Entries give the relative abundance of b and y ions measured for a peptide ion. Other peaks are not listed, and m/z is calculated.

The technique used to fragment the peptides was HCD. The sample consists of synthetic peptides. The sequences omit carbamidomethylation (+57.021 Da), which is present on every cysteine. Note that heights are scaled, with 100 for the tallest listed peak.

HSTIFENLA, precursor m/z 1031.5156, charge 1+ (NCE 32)
203.139 [2] [y2+]
225.098 [100] [b2+]
317.182 [3] [y3+]
326.146 [58] [b3+]
439.230 [84] [b4+]
586.298 [66] [b5+]
715.341 [58] [b6+]
829.384 [68] [b7+]
942.468 [44] [b8+]

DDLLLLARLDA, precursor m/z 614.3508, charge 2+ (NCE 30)
205.082 [6] [y2+]
231.061 [22] [b2+]
318.166 [2] [y3+]
344.145 [100] [b3+]
457.229 [42] [b4+]
474.267 [17] [y4+]
545.304 [50] [y5+]
570.313 [14] [b5+]
658.388 [86] [y6+]
754.435 [1] [b7+]
771.472 [100] [y7+]
884.556 [34] [y8+]
910.536 [9] [b8+]
997.640 [3] [y9+]
1023.620 [4] [b9+]
1138.647 [1] [b10+]

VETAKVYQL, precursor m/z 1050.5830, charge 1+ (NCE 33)
229.118 [30] [b2+]
330.166 [39] [b3+]
401.203 [30] [b4+]
529.298 [27] [b5+]
628.366 [100] [b6+]
650.387 [10] [y5+]
721.424 [6] [y6+]
791.430 [30] [b7+]
822.472 [5] [y7+]
919.488 [8] [b8+]

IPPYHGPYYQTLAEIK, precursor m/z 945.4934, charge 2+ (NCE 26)
211.144 [8] [b2+]
260.197 [8] [y2+]
389.239 [3] [y3+]
471.260 [2] [b4+]
608.319 [8] [b5+]
659.317 [3] [b11++]
710.367 [5] [y12++]
815.899 [8] [b14++]
840.425 [15] [y14++]
872.441 [2] [b15++]
888.951 [100] [y15++]
1225.646 [4] [y10+]
1282.668 [13] [y11+]
1419.727 [6] [y12+]
1582.790 [3] [y13+]
1630.790 [7] [b14+]
1679.843 [16] [y14+]

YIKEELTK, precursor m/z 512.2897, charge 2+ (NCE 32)
147.113 [16] [y1+]
248.160 [11] [y2+]
277.155 [12] [b2+]
361.245 [6] [y3+]
374.216 [21] [y6++]
430.758 [16] [y7++]
490.287 [10] [y4+]
534.292 [3] [b4+]
619.330 [31] [y5+]
663.335 [4] [b5+]
747.425 [100] [y6+]
776.419 [4] [b6+]
860.509 [15] [y7+]
877.467 [2] [b7+]

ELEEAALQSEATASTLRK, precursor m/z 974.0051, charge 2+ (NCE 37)
147.113 [5] [y1+]
243.134 [37] [b2+]
303.214 [6] [y2+]
372.177 [26] [b3+]
501.219 [7] [b4+]
572.256 [12] [b5+]
604.378 [9] [y5+]
643.293 [15] [b6+]
675.415 [13] [y6+]
776.462 [18] [y7+]
847.500 [36] [y8+]
976.542 [22] [y9+]
1063.574 [100] [y10+]
1191.633 [81] [y11+]
1304.717 [61] [y12+]
1375.754 [58] [y13+]
1446.791 [22] [y14+]
1575.834 [9] [y15+]
1704.876 [10] [y16+]

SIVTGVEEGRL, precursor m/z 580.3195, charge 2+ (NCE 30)
132.102 [3] [y1+]
201.123 [100] [b2+]
300.192 [21] [b3+]
345.224 [10] [y3+]
401.239 [9] [b4+]
430.727 [9] [y8++]
458.261 [3] [b5+]
474.267 [11] [y4+]
480.261 [9] [y9++]
514.772 [2] [b10++]
557.329 [1] [b6+]
603.310 [36] [y5+]
702.378 [15] [y6+]
759.400 [71] [y7+]
860.447 [100] [y8+]
959.516 [57] [y9+]

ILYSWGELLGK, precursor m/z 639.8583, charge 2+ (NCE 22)
147.113 [1] [y1+]
204.134 [15] [y2+]
227.175 [79] [b2+]
317.218 [5] [y3+]
390.239 [14] [b3+]
401.727 [1] [y7++]
430.302 [3] [y4+]
477.271 [7] [b4+]
526.774 [30] [y9++]
559.345 [2] [y5+]
583.316 [6] [y10++]
616.366 [25] [y6+]
663.350 [3] [b5+]
802.446 [19] [y7+]
849.414 [2] [b7+]
889.478 [36] [y8+]
962.498 [3] [b8+]
1052.541 [100] [y9+]
1075.582 [4] [b9+]
1165.625 [9] [y10+]